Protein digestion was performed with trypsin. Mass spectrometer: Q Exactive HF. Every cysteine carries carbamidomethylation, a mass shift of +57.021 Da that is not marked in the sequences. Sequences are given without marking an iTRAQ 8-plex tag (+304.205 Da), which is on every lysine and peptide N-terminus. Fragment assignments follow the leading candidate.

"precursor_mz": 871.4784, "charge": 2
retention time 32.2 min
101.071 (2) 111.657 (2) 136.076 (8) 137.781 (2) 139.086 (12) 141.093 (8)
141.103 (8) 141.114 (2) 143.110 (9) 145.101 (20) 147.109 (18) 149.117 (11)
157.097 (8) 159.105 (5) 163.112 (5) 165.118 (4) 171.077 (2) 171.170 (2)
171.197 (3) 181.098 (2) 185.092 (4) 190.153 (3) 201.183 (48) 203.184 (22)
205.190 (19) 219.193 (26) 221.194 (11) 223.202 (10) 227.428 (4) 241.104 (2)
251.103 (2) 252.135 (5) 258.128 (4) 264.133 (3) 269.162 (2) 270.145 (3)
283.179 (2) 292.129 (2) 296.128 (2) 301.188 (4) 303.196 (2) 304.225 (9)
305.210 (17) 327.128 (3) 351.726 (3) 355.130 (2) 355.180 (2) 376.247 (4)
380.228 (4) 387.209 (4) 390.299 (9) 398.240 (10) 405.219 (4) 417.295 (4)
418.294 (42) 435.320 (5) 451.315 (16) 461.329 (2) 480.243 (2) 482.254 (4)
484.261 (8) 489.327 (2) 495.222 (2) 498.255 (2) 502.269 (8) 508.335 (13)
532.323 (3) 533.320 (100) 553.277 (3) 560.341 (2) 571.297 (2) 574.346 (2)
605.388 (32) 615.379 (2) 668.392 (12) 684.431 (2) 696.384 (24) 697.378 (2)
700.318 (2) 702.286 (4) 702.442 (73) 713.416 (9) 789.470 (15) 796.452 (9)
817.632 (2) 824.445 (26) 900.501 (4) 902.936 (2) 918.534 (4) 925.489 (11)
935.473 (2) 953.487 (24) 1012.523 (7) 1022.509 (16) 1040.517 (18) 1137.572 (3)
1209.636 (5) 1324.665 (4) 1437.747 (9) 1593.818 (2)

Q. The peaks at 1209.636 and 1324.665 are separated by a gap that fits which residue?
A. With a residue mass of 115.027, aspartate (D) matches the gap of 115.029.

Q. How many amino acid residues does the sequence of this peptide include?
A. The peptide is 10 residues long.

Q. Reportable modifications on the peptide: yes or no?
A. None.

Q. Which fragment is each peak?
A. y1 (451.315), y2 (508.335), y3 (605.388), y4 (702.442), y5 (789.470), y8 (1209.636), y9 (1324.665), b1 (418.294), b2 (533.320), b3 (696.384), b4 (824.445), b5 (953.487), b6 (1040.517), b7 (1137.572), y4-H2O (684.431), y6-H2O (900.501), b5-H2O (935.473), b6-H2O (1022.509), a1 (390.299), a3 (668.392), a4 (796.452), a5 (925.489), a6 (1012.523), internal SP-CO (157.097), internal SP (185.092), internal PPG (252.135), internal YQ-CO (264.133), internal YQ (292.129), imm(Q) (101.071), imm(Y) (136.076), cleaved tag (305.210)

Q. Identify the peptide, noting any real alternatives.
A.
1. LDYQESPPGK	0.99

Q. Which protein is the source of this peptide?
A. Inter-alpha-trypsin inhibitor heavy chain H4 (ITIH4, Q3T052, Bos taurus), residues 898 to 907 (other genes whose proteins hold it: 8).

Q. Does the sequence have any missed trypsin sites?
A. No missed sites.

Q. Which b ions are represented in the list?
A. b1, b2, b3, b4, b5, b6 and b7.